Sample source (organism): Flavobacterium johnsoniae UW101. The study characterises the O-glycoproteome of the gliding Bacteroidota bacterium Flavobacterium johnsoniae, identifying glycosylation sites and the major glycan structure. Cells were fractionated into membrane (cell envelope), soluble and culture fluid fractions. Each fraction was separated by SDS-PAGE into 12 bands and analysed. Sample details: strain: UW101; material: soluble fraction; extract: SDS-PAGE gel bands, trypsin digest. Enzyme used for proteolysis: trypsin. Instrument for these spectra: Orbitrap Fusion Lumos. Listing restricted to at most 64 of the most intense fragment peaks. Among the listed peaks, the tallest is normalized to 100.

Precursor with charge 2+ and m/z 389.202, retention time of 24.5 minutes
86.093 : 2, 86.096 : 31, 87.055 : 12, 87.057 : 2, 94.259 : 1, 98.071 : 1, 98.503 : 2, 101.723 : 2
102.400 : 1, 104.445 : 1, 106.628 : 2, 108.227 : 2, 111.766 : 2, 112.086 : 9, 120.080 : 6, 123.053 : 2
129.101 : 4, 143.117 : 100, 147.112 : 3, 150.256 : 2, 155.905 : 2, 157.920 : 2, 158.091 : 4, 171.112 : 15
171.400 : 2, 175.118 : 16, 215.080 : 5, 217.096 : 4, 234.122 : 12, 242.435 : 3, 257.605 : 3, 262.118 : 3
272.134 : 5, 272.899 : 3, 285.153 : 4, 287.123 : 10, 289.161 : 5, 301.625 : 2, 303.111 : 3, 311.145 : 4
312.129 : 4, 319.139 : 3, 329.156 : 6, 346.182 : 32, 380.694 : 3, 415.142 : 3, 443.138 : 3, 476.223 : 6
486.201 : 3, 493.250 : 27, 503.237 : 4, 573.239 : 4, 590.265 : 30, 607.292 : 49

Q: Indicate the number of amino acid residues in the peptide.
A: Residue count: 7.

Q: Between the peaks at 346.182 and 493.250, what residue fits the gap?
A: That is a gap of 147.068, so it matches phenylalanine (F) (residue mass 147.068).

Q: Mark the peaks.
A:
175.118: y1
289.161: y2
346.182: y3
493.250: y4
607.292: y5
171.112: b2
285.153: b3
158.091: y1-NH3
272.134: y2-NH3
329.156: y3-NH3
476.223: y4-NH3
590.265: y5-NH3
143.117: a2
234.122: internal-NF-CO
262.118: internal-NF
319.139: internal-NFG
86.096: Imm-L/I
87.055: Imm-N
112.086: Imm-R-NH3
120.080: Imm-F

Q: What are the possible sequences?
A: GLNFGNR [very high, 99%]

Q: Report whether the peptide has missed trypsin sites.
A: It has none.

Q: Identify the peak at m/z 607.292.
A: The signal at m/z 607.292 corresponds to y5, namely the last 5 residues (NFGNR), charge 1+.

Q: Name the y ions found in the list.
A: y1, y2, y3, y4 and y5.

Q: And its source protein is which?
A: Vitamin K epoxide reductase domain-containing protein (Fjoh_1294, A5FKE9), residues 356 to 362.